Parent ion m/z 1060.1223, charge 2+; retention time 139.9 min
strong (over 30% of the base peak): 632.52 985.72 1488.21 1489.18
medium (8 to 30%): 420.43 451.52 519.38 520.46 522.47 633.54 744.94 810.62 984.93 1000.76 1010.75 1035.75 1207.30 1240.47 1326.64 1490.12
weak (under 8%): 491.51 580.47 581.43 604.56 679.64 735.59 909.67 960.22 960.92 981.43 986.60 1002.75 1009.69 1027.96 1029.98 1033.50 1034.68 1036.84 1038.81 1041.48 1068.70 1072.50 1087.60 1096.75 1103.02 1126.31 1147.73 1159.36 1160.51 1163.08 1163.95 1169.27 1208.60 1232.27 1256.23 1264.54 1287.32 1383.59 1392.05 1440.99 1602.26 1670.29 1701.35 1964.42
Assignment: (+304.21)-DVIPPLEQLMVEK(+304.21) [99%]
Calculated monoisotopic mass: 2118.2256 Da; Cleavages seen: 8 of 12; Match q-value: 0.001; Protein match: Rho GTPase-activating protein 15 (ARHGAP15, Q53QZ3); Protein's organism: Homo sapiens; Order not fixed by the main ion series: P4-E7, Q8-L9
Fragment matches:
1488.21	y10
632.52	b3
519.38	b2
420.43	b1
633.54	b3 iso1
451.52	y1
520.46	b2 iso1
810.62	y4
580.47	y2
604.56	a3
491.51	a2
679.64	y3
1440.99	b10
1068.70	b7

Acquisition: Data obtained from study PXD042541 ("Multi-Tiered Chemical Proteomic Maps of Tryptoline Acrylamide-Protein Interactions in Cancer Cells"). The sample was prepared from Homo sapiens. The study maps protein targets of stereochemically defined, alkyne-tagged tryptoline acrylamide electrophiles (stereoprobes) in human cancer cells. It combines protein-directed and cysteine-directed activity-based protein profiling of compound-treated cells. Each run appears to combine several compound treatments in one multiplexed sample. Sample details: strain: Ramos; material: cells. Proteins were subjected to digestion with trypsin. Fragmentation method: CID. Fragment m/z values are accurate only to about 0.5.